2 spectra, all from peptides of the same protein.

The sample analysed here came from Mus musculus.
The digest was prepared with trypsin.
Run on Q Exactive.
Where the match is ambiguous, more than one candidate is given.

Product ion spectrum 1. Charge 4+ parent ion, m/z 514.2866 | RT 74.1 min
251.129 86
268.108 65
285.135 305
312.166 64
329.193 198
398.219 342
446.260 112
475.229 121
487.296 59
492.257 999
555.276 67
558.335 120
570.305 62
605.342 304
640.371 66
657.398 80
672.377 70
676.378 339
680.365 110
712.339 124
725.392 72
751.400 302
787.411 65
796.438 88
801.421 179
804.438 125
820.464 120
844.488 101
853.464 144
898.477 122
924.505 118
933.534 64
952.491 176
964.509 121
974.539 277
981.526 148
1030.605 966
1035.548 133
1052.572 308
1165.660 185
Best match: FHLPKDDVKGIQALYGPR
ID confidence: near certain
Fragment ions: [(285.135, "b2"), (312.166, "y3-NH3"), (329.193, "y3"), (398.219, "b3"), (475.229, "y4-NH3"), (492.257, "y4"), (555.276, "int. PKDDV"), (605.342, "y5"), (676.378, "y6"), (725.392, "b13²⁺"), (787.411, "y7-NH3"), (804.438, "y7"), (952.491, "b8"), (974.539, "y9")]

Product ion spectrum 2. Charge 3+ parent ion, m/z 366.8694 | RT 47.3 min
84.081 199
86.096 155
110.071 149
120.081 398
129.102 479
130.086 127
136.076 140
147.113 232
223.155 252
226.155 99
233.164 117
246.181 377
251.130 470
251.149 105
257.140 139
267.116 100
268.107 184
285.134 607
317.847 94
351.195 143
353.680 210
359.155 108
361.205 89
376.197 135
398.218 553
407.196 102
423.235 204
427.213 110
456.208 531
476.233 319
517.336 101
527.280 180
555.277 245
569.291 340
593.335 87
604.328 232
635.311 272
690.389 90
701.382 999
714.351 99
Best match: FHLPKDDVK
ID confidence: near certain
Fragment ions: [(84.081, "imm K-NH3"), (86.096, "imm L/I"), (110.071, "imm H"), (120.081, "imm F"), (129.102, "y1-H2O"), (130.086, "y1-NH3"), (147.113, "y1"), (223.155, "int. HL-CO"), (226.155, "int. PK"), (246.181, "y2"), (251.149, "int. HL"), (257.140, "a2"), (285.134, "b2"), (317.847, "y8³⁺"), (351.195, "y6²⁺"), (359.155, "int. KDD"), (361.205, "y3"), (398.218, "b3"), (427.213, "b7²⁺"), (456.208, "int. PKDD"), (476.233, "y4"), (555.277, "int. PKDDV"), (604.328, "y5"), (701.382, "y6")]

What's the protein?
Matrix metalloproteinase-20 (Mmp20, P57748).

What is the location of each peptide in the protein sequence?
FHLPKDDVK (255-263), FHLPKDDVKGIQALYGPR (255-272).

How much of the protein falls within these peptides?
Sequence coverage: 18/482 residues, 4%.